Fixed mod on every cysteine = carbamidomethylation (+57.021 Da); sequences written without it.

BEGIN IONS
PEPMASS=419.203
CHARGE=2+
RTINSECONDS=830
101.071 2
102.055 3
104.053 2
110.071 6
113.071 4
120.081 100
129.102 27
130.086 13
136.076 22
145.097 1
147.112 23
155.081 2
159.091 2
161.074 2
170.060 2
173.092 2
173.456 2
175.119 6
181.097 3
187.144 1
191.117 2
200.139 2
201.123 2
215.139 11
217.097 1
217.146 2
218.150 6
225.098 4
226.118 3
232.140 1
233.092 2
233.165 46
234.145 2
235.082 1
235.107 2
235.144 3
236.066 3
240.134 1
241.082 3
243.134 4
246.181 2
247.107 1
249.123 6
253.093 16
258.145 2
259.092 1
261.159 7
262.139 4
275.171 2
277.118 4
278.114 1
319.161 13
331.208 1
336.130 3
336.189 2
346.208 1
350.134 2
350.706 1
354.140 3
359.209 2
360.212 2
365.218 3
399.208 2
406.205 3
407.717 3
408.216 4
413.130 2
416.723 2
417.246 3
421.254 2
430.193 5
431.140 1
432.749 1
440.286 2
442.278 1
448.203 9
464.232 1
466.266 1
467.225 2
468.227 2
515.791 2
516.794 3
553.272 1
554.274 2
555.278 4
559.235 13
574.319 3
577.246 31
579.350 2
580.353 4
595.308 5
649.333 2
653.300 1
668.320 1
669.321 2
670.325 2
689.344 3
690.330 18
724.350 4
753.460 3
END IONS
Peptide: FLEEGDK (99%)
Formula: C37H56N8O14; Calculated mass: 836.3916 Da; Matched intensity: 60%; Bonds covered: 6 of 6; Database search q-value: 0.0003; Neutral mass: 836.391 Da; Residues whose order the peaks leave open: none
Interpreted peaks: imm. E at 102.055 | imm. F at 120.081 | y1-H2O at 129.102 | y1-NH3 at 130.086 | y1 at 147.112 | LE-CO internal at 215.139 | a2 at 233.165 | EE-H2O internal at 241.082 | LE internal at 243.134 | EE internal at 259.092 | b2 at 261.159 | y2 at 262.139 | y3 at 319.161 | y4-H2O at 430.193 | EEGD internal at 431.140 | y4 at 448.203 | y5-H2O at 559.235 | y5 at 577.246 | y6 at 690.330

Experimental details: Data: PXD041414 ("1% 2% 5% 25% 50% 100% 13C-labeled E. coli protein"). The sample material stems from Escherichia coli. Sample conditions: material: cells; medium: M9 minimal medium with glucose; extract: TCA-acetone protein extract, FASP tryptic digest; treatment: 13C-glucose labelling; dose: 5% 13C atom abundance. The proteins were cleaved with trypsin. The mass spectrometer used was Orbitrap Fusion, with HCD as the fragmentation method.